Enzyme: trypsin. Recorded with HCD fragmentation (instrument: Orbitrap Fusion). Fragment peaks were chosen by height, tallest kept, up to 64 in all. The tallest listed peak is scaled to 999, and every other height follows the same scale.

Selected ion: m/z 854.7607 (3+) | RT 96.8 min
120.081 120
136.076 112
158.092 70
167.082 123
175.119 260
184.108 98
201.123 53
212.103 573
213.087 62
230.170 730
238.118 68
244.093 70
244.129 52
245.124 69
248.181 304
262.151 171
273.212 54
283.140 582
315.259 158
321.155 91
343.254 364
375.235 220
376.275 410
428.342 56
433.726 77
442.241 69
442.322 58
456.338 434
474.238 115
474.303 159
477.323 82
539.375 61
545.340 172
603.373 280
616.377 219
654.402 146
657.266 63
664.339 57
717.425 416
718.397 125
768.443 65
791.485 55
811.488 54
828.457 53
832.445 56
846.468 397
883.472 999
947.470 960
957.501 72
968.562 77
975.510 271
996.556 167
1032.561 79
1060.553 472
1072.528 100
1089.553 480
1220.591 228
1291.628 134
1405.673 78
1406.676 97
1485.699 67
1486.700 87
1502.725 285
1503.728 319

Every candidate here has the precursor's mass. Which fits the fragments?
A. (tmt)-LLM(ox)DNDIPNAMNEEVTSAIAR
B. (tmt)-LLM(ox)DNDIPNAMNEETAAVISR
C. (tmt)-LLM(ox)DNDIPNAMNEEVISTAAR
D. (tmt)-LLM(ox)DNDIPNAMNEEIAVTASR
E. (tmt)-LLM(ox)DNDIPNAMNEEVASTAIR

B.

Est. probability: 99%
Labelled peaks:
mz,ion
883.47,b6-CH4SO
947.47,b6
230.17,whole tag
283.14,internal PNA
212.10,internal PN
1089.55,y10
1060.55,b7
456.34,b2
717.43,y7
846.47,y8
343.25,b1
1503.73,y14 13C
1502.73,y14
603.37,b3
975.51,y9
175.12,y1
1220.59,y11
375.24,y3
616.38,y6
545.34,y5
262.15,y2
996.56,b7-CH4SO
474.30,y4
315.26,a1
654.40,b4-CH4SO
1291.63,y12
718.40,b4
1072.53,y10-NH3
184.11,internal PN-CO
1406.68,y13 13C
1486.70,y14-NH3 13C
1032.56,a7
1405.67,y13
957.50,y9-H2O
158.09,y1-NH3
244.09,internal NE
245.12,y2-NH3
1485.70,y14-NH3
768.44,b5-CH4SO
657.27,internal PNAMNE
539.38,b3-CH4SO
832.45,b5
428.34,a2
828.46,y8-H2O
201.12,internal IS
244.13,internal TAA